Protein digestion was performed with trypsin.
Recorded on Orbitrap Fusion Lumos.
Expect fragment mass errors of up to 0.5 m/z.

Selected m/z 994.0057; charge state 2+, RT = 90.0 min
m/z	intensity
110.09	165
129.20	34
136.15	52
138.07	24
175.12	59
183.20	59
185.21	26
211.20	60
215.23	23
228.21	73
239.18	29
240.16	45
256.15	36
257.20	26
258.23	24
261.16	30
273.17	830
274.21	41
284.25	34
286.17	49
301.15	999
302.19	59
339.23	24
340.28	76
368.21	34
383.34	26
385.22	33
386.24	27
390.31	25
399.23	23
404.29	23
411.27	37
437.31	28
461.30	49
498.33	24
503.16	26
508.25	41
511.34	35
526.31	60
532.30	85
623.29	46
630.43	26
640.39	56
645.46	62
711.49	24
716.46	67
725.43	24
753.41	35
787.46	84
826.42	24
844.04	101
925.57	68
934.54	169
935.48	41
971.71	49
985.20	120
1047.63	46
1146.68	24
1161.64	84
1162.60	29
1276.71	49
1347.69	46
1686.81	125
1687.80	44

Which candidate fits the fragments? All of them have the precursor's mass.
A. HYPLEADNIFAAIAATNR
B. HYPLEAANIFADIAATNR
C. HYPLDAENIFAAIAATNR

A, namely HYPLEADNIFAAIAATNR. Match counts for b and y ions: 20 for A, 14 for B and 16 for C.

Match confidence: confident, 99%
Ions assigned:
| m/z | ion |
|---|---|
| 136.15 | immonium Y |
| 175.12 | y1 |
| 273.17 | a2 |
| 301.15 | b2 |
| 390.31 | y3 |
| 461.30 | y4 |
| 511.34 | b4 |
| 532.30 | y5 |
| 623.29 | b5-NH3 |
| 640.39 | b5 |
| 645.46 | y6 |
| 711.49 | b6 |
| 716.46 | y7 |
| 787.46 | y8 |
| 826.42 | b7 |
| 844.04 | y16++ |
| 925.57 | y17++ |
| 934.54 | y9 |
| 935.48 | y9 iso1 |
| 985.20 | p-H2O++ |
| 1047.63 | y10 |
| 1161.64 | y11 |
| 1162.60 | y11 iso1 |
| 1276.71 | y12 |
| 1347.69 | y13 |
| 1686.81 | y16 |
| 1687.80 | y16 iso1 |